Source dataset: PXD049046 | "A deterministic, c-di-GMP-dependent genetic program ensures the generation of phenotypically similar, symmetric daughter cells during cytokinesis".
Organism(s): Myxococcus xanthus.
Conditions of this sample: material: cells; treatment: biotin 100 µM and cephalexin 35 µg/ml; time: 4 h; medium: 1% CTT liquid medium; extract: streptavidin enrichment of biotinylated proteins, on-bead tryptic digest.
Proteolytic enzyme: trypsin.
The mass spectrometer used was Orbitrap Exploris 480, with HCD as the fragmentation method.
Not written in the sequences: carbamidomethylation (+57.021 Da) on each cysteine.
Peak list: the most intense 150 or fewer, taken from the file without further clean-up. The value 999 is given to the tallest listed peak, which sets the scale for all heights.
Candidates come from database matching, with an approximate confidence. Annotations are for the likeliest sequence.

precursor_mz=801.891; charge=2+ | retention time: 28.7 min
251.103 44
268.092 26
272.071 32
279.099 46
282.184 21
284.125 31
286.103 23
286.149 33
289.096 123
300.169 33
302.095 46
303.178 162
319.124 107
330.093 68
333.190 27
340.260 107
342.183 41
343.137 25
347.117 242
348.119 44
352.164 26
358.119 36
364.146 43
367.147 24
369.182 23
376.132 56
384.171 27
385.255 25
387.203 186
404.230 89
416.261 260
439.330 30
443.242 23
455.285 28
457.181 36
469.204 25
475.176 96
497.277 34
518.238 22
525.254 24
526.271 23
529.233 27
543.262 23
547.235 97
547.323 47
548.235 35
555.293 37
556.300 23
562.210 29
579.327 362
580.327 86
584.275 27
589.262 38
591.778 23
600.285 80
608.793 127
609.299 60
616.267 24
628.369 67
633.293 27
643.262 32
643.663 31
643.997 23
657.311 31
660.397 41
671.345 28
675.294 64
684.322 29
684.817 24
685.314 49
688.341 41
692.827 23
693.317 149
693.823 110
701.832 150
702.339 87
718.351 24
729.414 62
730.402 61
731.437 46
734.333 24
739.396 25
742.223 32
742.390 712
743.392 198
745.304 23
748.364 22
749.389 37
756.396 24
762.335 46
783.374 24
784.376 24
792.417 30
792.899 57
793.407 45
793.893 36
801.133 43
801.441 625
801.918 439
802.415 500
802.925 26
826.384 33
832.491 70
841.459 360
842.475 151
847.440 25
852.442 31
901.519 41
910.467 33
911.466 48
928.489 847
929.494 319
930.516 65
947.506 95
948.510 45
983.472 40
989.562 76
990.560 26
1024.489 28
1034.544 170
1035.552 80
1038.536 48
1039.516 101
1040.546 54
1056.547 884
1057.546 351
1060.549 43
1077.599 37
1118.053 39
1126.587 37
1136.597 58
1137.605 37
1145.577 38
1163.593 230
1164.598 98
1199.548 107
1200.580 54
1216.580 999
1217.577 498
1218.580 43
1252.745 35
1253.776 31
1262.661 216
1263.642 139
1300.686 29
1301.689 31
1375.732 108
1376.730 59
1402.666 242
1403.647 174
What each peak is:
303.178: y2
416.261: y3
579.327: y4
742.390: y5
841.459: y6
928.489: y7
1056.547: y8
1216.580: y9
608.793: y9^2
1402.666: y10
701.832: y10^2
387.203: b3
547.235: b4
675.294: b5
286.149: y2-17
911.466: y7-17
1038.536: y8-18
1039.516: y8-17
1199.548: y9-17
600.285: y9-17^2
692.827: y10-18^2
693.317: y10-17^2
745.304: b6-17
289.096: int(CQ)
300.169: int(LW)
319.124: int(WC-28)
347.117: int(WC)
358.119: int(CQS-18)
376.132: int(CQS)
475.176: int(WCQ)
562.210: int(WCQS)
348.119: int(WC) isotope
548.235: b4 isotope
580.327: y4 isotope
609.299: y9^2 isotope
693.823: y10-17^2 isotope
702.339: y10^2 isotope
743.392: y5 isotope
929.494: y7 isotope
1057.546: y8 isotope
1217.577: y9 isotope
1218.580: y9 2nd isotope
Sequences that fit: {"SLWCQSVYYLQR": 0.99}
Modifications: only the fixed ones
Bonds covered: 9 of 11
Observed mass: 1601.767 Da
Stretches of unproven order: S1-L2, Q11-R12